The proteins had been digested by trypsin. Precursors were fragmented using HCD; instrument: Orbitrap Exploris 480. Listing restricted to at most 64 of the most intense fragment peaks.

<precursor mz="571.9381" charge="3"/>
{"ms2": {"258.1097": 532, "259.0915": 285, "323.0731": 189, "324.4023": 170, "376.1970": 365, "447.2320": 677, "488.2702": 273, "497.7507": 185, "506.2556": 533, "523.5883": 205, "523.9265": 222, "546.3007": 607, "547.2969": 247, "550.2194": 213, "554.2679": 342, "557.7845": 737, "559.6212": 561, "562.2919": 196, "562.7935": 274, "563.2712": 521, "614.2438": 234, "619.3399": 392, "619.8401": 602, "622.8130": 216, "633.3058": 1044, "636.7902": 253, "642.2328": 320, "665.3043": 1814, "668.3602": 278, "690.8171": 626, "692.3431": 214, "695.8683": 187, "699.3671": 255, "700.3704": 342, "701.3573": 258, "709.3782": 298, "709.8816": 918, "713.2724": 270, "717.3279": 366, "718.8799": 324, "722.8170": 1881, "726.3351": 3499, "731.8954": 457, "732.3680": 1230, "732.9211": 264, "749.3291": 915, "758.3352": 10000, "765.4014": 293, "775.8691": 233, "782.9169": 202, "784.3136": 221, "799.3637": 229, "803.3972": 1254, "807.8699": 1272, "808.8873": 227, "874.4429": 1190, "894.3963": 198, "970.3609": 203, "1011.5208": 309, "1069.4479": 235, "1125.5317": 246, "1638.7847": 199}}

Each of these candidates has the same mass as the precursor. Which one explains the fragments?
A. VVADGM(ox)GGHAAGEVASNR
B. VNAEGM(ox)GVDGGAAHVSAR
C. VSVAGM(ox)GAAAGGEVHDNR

Final answer: A, VVADGM(ox)GGHAAGEVASNR. In terms of matched b and y ions, the counts are 14 for A, 1 for B and 1 for C.

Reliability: firm
Marked peaks:
y3: 376.1970
y4: 447.2320
y5: 546.3007
y7: 732.3680
y8: 803.3972
y9: 874.4429
y10++: 506.2556
y12: 1125.5317
y12++: 563.2712
y13++: 636.7902
y14++: 665.3043
y15++: 722.8170
y16++: 758.3352
y17++: 807.8699
y12-H2O++: 554.2679
y14-CH4SO++: 633.3058
y15-CH4SO++: 690.8171
y16-CH4SO++: 726.3351
y16-H2O++: 749.3291
y17-CH4SO++: 775.8691
y17-NH3++: 799.3637
internal AGE: 258.1097